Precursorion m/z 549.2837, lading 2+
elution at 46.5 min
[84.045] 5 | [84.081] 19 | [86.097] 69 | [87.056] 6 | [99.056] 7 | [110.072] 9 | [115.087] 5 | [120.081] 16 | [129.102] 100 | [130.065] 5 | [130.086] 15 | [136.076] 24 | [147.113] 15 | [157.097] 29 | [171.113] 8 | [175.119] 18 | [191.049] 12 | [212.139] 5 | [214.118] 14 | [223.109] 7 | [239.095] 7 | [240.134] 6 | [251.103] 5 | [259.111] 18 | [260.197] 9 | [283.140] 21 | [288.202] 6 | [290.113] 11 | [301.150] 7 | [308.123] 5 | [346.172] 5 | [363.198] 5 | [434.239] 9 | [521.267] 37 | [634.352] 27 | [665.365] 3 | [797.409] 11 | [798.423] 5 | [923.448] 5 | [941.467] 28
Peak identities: 175.12 -> y1; 363.20 -> y3; 434.24 -> y4; 521.27 -> y5; 634.35 -> y6; 797.41 -> y7; 941.47 -> y9; 157.10 -> b1; 214.12 -> b2; 301.15 -> b3; 923.45 -> b9; 346.17 -> y3-NH3; 283.14 -> b3-H2O; 129.10 -> a1; 223.11 -> internal SY-CO; 251.10 -> internal SY; 290.11 -> internal GSY-H2O; 308.12 -> internal GSY; 86.10 -> imm L/I; 136.08 -> imm Y
ID: [Carbamyl]-IGSYLSASTR - 0.99
Modifications: carbamylation on the N-terminus | Molecular formula: C46H76N14O17 | Monoisotopic mass: 1096.5513 Da | Mass error: +1.4 ppm | Bonds covered: 8 of 9 | Protein match: N-terminal kinase-like protein (SCYL1, Q96KG9) | Species: Homo sapiens | Neutral mass: 1096.553 Da | Residues the ladder does not order: S8-T9

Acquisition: Source species: Homo sapiens. Conditions of this sample: material: lung tissue; clinical group: lung squamous cell carcinoma tumor; method: label-free LC-MS/MS, Q Exactive, basic reversed-phase fractionation; fraction: bRPLC fraction 11. Protein cleavage by trypsin. The experiment used HCD for fragmentation.